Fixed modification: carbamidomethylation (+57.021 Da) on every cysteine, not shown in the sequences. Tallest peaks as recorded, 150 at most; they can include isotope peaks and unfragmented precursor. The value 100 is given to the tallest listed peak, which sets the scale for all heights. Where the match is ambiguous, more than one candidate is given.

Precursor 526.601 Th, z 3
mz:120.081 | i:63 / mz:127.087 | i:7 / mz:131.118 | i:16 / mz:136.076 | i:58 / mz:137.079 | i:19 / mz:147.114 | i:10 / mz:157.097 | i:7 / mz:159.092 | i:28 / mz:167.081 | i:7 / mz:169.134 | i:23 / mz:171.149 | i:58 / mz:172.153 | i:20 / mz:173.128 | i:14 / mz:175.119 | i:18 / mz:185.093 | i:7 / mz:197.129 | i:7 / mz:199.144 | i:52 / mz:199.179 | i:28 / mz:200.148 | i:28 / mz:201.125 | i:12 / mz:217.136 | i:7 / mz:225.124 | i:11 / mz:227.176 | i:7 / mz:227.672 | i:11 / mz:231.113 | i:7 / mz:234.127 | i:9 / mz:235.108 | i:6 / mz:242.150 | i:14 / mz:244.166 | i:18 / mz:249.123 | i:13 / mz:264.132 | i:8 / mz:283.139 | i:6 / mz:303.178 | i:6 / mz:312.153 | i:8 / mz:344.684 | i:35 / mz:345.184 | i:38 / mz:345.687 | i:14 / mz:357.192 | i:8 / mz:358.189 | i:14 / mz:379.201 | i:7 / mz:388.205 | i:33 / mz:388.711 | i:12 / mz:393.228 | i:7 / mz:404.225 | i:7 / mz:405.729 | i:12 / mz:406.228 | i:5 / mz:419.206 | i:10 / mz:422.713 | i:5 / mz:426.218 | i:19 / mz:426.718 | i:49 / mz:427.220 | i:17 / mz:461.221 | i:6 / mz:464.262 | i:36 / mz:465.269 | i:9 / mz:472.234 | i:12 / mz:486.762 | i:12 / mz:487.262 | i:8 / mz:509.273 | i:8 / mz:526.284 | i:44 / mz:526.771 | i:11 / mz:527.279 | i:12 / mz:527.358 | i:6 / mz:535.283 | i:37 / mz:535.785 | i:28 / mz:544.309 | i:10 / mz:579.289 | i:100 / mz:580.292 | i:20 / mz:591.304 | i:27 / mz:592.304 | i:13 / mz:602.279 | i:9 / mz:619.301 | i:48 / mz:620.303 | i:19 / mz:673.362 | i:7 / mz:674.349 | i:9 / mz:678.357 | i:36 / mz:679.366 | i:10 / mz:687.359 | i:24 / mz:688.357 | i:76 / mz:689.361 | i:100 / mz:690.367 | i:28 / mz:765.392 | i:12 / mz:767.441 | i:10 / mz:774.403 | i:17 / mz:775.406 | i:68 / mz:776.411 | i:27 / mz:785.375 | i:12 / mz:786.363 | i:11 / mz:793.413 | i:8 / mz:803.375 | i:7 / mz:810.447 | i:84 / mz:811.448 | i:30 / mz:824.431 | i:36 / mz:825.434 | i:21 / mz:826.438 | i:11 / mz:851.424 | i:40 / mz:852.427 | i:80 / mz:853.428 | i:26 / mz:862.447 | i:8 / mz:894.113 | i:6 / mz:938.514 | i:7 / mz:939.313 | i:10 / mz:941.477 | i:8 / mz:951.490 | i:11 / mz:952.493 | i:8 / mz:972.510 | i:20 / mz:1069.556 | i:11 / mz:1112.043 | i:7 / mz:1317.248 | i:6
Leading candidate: (carb)-WKNFPSPVDAAFR
Certainty: low
Other candidates: WK(carb)NFPSPVDAAFR (very low)
Species: Homo sapiens; Precursor neutral mass: 1576.781 Da
Ion assignments for the leading candidate: 120.081 = imm. F; 159.092 = imm. W; 175.119 = y1; 312.153 = PVD internal; 358.189 = b2; 379.201 = y7-H2O++; 388.205 = y7++; 388.711 = y7++ iso1; 393.228 = y3; 422.713 = y8-H2O++; 464.262 = y4; 465.269 = y4 iso1; 472.234 = b3; 579.289 = y5; 580.292 = y5 iso1; 591.304 = a4; 592.304 = a4 iso1; 602.279 = b4-NH3; 619.301 = b4; 620.303 = b4 iso1; 678.357 = y6; 679.366 = y6 iso1; 775.406 = y7; 776.411 = y7 iso1; 785.375 = b6-H2O; 786.363 = b6-NH3; 803.375 = b6; 862.447 = y8; 941.477 = y9-H2O

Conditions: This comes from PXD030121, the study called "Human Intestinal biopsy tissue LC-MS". Source organism: Homo sapiens. Experimental condition: material: colon biopsy tissue; clinical group: severe ulcerative colitis; treatment: none (no infliximab history). Proteins were proteolysed with trypsin. The fragmentation method was HCD, and the measurements were made on Orbitrap Exploris 480.